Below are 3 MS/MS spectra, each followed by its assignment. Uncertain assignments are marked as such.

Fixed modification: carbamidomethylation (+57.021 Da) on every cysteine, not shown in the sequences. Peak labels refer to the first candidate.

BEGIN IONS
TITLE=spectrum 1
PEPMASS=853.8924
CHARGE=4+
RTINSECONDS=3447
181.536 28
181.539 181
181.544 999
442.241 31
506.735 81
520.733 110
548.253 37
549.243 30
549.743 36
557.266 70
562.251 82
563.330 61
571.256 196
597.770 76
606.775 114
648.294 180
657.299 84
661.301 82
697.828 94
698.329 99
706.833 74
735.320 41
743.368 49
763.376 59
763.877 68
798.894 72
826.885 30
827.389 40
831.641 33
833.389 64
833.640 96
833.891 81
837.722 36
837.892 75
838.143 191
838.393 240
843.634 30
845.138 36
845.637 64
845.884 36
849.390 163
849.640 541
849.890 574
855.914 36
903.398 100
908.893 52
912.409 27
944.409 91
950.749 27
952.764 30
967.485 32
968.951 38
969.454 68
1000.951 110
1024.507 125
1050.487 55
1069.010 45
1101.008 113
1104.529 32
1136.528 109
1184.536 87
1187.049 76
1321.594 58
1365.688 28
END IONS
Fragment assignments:
ion	m/z
y4+	563.330
y8+	967.485
y9+ +G	1024.507
y10+ +C	1184.536
y11+ +H	1321.594
y11++	661.301
y15++	908.893
y16++ +A	944.409
y17++ +I	1000.951
y18++ +V	1050.487
y19++ +T	1101.008
y20++ +A	1136.528
y21++ +T	1187.049
y25+++	952.764
b4+	442.241
b5+ +N[Deamidated]	557.266
b7+ +SV	743.368
b8+ +C	903.398
b9++ +H	520.733
b10++ +T	571.256
b11++ +A	606.775
b12++ +T	657.299
b13++ +V	706.833
b14++ +I	763.376
b15++ +A	798.894
b16++ +N	855.914
b25+++	912.409
b26+++ +D	950.749
y17-CH4SO++	968.951
y19-CH4SO++	1069.010
y20-CH4SO++	1104.529
b10-H2O++	562.251
b11-H2O++	597.770
b12-H2O++	648.294
b13-H2O++	697.828
precursor-CH4SO++++	837.892
precursor-H2O++++	849.390
precursor-NH3++++	849.640
b13-H2O++ iso1	698.329
b14++ iso1	763.877
precursor-CH4SO++++ iso1	838.143
precursor-CH4SO++++ iso2	838.393
precursor-NH3++++ iso1	849.890
y17-CH4SO++ iso1	969.454
Likeliest peptide: DAVRN[Deamidated]SVCHTATVIANSFM[Oxidation]HCGTTSDQFLR
Confidence: very high
Competing matches: none
PTMs: deamidation on N5 and oxidation on M19
Calculated monoisotopic mass: 3411.5394 Da
Bond coverage: 18 of 29
Source protein: 26S proteasome non-ATPase regulatory subunit 1 (PSMD1, Q99460)
Measured neutral mass: 3411.540 Da

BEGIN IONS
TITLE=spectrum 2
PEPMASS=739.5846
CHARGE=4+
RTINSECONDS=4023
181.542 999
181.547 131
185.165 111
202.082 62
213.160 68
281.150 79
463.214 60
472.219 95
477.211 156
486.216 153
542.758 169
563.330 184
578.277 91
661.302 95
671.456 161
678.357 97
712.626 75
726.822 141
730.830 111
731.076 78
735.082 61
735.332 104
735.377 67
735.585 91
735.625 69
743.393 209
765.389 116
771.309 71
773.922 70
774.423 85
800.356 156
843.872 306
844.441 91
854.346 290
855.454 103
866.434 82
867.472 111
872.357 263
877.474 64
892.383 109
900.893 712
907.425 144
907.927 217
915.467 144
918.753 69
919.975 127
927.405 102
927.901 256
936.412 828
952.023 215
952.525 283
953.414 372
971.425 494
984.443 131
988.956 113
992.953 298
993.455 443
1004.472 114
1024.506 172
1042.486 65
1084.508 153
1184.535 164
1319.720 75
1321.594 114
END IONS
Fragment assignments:
ion	m/z
y4+	563.330
y5+ +D	678.357
y6+ +S	765.389
y7+ +T	866.434
y9+ +GT	1024.506
y10+ +C	1184.535
y11+ +H	1321.594
y11++	661.302
y12++ +M	726.822
y13++ +F	800.356
y14++ +S	843.872
y15++ +N	900.893
y16++ +A	936.412
y17++ +I	992.953
y18++ +V	1042.486
b7+	771.309
b8+ +T	872.357
b9+ +V	971.425
b9++	486.216
b10+ +I	1084.508
b10++	542.758
b11++ +A	578.277
y15-NH3++	892.383
y16-H2O++	927.405
y16-NH3++	927.901
y17-NH3++	984.443
b8-H2O+	854.346
b9-H2O+	953.414
b9-H2O++	477.211
precursor-H2O++++	735.082
precursor-NH3++++	735.332
VI-CO internal	185.165
NS internal	202.082
VI internal	213.160
precursor-NH3++++ iso1	735.585
y17++ iso1	993.455
Likeliest peptide: N[Deamidated]SVCHTATVIANSFMHCGTTSDQFLR
Confidence: low
Competing matches: none
Measured neutral mass: 2954.309 Da

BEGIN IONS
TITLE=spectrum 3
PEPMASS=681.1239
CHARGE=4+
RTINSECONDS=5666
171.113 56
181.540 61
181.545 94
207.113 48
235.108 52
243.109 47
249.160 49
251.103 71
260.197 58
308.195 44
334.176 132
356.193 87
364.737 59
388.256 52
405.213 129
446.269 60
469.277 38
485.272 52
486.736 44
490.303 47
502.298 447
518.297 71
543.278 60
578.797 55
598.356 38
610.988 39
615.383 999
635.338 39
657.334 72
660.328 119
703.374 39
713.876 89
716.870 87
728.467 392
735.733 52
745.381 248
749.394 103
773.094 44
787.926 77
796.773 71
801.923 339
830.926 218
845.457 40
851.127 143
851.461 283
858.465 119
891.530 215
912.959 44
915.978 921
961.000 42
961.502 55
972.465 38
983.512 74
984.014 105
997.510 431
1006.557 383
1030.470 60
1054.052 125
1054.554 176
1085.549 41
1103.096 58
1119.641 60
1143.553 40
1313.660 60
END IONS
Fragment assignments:
ion	m/z
y2+ +LK	260.197
y3+ +Q	388.256
y4+ +N	502.298
y5+ +L	615.383
y5++	308.195
y6+ +L	728.467
y6++	364.737
y7+ +Y	891.530
y7++	446.269
y8+ +D	1006.557
y9+ +I	1119.641
y17++	961.000
y21+++	773.094
y22+++ +A	796.773
y23+++ +Y	851.127
b2+ +GL	171.113
b3+ +Y	334.176
b4+ +A	405.213
b5+ +L	518.297
b15++	745.381
b16++ +I	801.923
b17++ +I	858.465
b18++ +D	915.978
b18+++	610.988
b19++ +Y	997.510
b20++ +L	1054.052
y4-NH3+	485.272
y5-NH3+	598.356
a5+	490.303
YA-CO internal	207.113
YA internal	235.108
NQ internal	243.109
LNQ internal	356.193
LLNQ internal	469.277
y23+++ iso1	851.461
y17++ iso1	961.502
b20++ iso1	1054.554
Likeliest peptide: GLYALGLIHANHGGDIIDYLLNQLK
Confidence: very high
Competing matches: none
PTMs: none
Calculated monoisotopic mass: 2720.4650 Da
Bond coverage: 14 of 24
Source protein: 26S proteasome non-ATPase regulatory subunit 1 (PSMD1, Q99460)
Measured neutral mass: 2720.466 Da

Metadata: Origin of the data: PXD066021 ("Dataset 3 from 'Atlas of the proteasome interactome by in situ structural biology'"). The biological material was derived from Homo sapiens. Proteasomes in HCT116 cells with a biotin-tagged RPN11 subunit were crosslinked in situ with SDA and UV light. Crosslinked proteasomes were pulled down and analysed by crosslinking mass spectrometry to map interactions. Crosslinked peptides were enriched by size-exclusion and strong cation exchange fractionation. Experimental condition: strain: HCT116; material: cells; genotype: RPN11 biotin-TEV tagged knock-in; treatment: in situ SDA UV crosslinking. Proteins were digested with trypsin. MS instrument: Orbitrap Eclipse.